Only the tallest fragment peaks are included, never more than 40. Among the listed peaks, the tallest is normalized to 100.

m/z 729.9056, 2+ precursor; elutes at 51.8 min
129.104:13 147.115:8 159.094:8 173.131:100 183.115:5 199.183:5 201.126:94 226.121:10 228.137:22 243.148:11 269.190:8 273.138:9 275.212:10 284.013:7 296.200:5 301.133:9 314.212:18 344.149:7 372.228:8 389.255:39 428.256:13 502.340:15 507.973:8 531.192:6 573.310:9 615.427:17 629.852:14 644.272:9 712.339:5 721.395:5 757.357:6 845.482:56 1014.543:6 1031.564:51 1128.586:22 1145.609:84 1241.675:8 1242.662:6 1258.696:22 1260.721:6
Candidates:
* SLINWDDLINKK: 99%
Mods: none
Protein: Serine/threonine-protein kinase Sgk1 (SGK1, O00141)
Order taken from the database: S1-L2
What each peak is: y1 = 147.115 | y2 = 275.212 | y3 = 389.255 | y4 = 502.340 | y5 = 615.427 | y7 = 845.482 | y8 = 1031.564 | y9 = 1145.609 | y9++ = 573.310 | y10 = 1258.696 | y10++ = 629.852 | b2 = 201.126 | b3 = 314.212 | b4 = 428.256 | y1-H2O = 129.104 | y3-NH3 = 372.228 | y8-NH3 = 1014.543 | y9-NH3 = 1128.586 | y10-NH3 = 1241.675 | b2-H2O = 183.115 | b3-H2O = 296.200 | b6-NH3 = 712.339 | a2 = 173.131 | parent-NH3++ = 721.395 | internal-IN = 228.137 | internal-NK = 243.148 | internal-NW-CO = 273.138 | internal-NW = 301.133 | internal-DDL = 344.149 | internal-NWDD = 531.192 | immonium W = 159.094

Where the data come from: This one is from Homo sapiens. Ions fragmented via HCD.